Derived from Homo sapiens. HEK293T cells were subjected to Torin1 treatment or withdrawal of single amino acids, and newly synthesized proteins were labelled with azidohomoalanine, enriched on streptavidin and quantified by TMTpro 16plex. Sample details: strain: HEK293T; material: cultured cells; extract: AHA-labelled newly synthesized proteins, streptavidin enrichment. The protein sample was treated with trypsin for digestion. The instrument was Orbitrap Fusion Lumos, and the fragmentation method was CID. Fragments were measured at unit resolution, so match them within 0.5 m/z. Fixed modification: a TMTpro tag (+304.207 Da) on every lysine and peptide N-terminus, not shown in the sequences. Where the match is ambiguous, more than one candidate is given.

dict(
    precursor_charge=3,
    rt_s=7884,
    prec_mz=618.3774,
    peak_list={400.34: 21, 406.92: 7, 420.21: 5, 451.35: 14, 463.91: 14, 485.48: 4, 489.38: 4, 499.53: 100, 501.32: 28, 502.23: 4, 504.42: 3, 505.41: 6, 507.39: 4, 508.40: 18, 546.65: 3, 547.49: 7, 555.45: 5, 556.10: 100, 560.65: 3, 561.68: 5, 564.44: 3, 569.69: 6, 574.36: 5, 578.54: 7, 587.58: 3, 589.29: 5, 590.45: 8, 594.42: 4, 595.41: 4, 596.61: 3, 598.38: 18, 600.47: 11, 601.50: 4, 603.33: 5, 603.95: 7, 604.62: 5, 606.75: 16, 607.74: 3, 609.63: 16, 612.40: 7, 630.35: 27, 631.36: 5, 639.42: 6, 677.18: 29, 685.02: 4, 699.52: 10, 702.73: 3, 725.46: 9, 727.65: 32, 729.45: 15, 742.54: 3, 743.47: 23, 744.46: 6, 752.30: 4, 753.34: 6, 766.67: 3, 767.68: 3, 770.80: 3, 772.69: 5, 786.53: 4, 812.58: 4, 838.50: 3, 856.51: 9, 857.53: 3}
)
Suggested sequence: ALPILNALLETPQR
Chance of being right: 0.99
Next best: none
PTMs: only the fixed ones | Elemental formula: C78[13C]7H146N20[15N]2O23 | Theoretical neutral mass: 1852.1107 Da | Precursor error: -0.2 ppm | Matched intensity: 58% | Backbone bonds with an ion: 8 of 13 | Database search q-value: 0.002 | Taxon: Homo sapiens | Specificity: one end was not made by the enzyme
Assigned peaks: 400.34 is y3 | 489.38 is b2 | 499.53 is b7 2+ | 501.32 is y4 | 502.23 is y4 isotope | 556.10 is b8 2+ | 630.35 is y5 | 631.36 is y5 isotope | 677.18 is b10 2+ | 699.52 is b4 | 725.46 is y6-H2O | 727.65 is b11 2+ | 743.47 is y6 | 744.46 is y6 isotope | 812.58 is b5 | 856.51 is y7 | 857.53 is y7 isotope